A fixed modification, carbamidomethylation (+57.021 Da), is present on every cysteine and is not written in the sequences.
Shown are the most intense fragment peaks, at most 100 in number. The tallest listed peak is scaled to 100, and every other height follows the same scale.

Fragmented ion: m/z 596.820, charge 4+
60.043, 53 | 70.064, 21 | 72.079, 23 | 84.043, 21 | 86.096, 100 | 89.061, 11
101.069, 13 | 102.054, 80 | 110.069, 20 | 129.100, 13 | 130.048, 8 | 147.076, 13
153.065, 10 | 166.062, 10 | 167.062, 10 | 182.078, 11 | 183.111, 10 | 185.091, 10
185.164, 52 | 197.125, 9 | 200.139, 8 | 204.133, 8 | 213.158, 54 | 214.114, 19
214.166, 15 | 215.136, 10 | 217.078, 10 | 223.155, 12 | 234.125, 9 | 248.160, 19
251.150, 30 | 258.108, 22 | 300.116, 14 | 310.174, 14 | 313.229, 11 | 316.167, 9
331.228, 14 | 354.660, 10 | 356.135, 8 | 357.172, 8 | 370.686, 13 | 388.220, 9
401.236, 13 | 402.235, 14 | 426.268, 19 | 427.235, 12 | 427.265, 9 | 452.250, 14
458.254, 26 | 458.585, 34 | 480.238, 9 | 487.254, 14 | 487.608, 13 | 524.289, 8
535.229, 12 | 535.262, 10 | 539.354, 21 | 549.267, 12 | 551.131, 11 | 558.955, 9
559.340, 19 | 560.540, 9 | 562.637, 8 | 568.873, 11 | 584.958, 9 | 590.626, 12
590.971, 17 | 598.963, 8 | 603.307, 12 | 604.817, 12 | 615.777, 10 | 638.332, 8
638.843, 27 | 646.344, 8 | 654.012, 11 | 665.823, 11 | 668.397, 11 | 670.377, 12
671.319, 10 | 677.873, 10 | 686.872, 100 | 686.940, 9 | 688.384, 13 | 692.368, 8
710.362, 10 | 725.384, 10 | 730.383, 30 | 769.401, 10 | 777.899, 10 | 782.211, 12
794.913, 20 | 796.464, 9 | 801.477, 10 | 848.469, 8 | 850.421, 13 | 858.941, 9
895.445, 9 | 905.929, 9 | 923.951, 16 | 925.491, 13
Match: VLVNIEQQ[+0.9840]SPDIAQGVHGHLTK 80%; alternatively VLVNIEQ[+0.9840]QSPDIAQGVHGHLTK 15%
The site of the modification is ambiguous.
Neutral mass: 2383.251 Da
Labelled peaks (first sequence): 60.043 imm. S, 70.064 imm. P, 72.079 imm. V, 86.096 imm. L/I, 102.054 imm. E, 110.069 imm. H, 129.100 y1-H2O, 185.164 a2, 213.158 b2, 248.160 y2, 300.116 internal SPD, 426.268 b4, 458.254 y13^3+, 458.585 y13^3+ 13C, 487.254 y14^3+, 524.289 y10^2+, 539.354 b5, 638.332 y12^2+, 668.397 b6, 677.873 y13-H2O^2+, 686.872 y13^2+, 730.383 y14^2+, 794.913 y15^2+, 796.464 b7, 848.469 y8, 850.421 y16-NH3^2+, 858.941 y16^2+, 925.491 b8

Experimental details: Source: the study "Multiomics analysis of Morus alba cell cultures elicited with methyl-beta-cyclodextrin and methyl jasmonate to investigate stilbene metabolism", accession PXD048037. Sample: Morus alba. Recorded for this sample: material: suspension culture cells; extract: total protein, phenol extraction, tryptic digest; time: 24 h. Peptides were generated by digestion with trypsin. Instrument: 6550 iFunnel Q-TOF LC/MS (fragmentation by CID).